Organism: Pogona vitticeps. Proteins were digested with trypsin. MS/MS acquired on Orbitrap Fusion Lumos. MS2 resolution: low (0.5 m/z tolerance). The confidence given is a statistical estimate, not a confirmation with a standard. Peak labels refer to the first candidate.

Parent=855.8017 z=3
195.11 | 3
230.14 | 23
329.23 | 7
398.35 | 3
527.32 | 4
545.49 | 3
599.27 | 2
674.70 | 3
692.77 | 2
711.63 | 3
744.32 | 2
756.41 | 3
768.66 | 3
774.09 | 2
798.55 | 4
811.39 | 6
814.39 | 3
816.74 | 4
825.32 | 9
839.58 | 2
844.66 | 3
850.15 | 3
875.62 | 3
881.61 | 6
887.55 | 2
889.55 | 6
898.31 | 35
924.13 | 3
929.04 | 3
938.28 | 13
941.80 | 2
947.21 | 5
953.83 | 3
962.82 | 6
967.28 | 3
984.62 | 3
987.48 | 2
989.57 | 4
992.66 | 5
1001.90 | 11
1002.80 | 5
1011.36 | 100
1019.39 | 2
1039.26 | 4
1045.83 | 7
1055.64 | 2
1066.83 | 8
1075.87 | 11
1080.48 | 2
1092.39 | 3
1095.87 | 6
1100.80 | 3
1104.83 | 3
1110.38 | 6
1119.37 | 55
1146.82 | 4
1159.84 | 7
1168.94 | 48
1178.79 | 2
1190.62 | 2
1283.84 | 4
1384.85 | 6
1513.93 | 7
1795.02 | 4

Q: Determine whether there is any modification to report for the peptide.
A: None to report.

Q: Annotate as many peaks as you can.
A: 230.14 b2 | 329.23 b3 | 527.32 b5-18 | 839.58 y7-18 | 898.31 y16^2 | 924.13 b17-18^2 | 962.82 y17^2 | 1011.36 y18^2 | 1045.83 y9 | 1066.83 y19-18^2 | 1075.87 y19^2 | 1119.37 y20^2 | 1146.82 y10 | 1168.94 y21^2 | 1283.84 y11 | 1384.85 y12 | 1513.93 y13 | 1795.02 y16

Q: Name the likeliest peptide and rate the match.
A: TQVSEPEPAIETHTSTRKTVLIK (confident, 99%)

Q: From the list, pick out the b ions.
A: b2 and b3.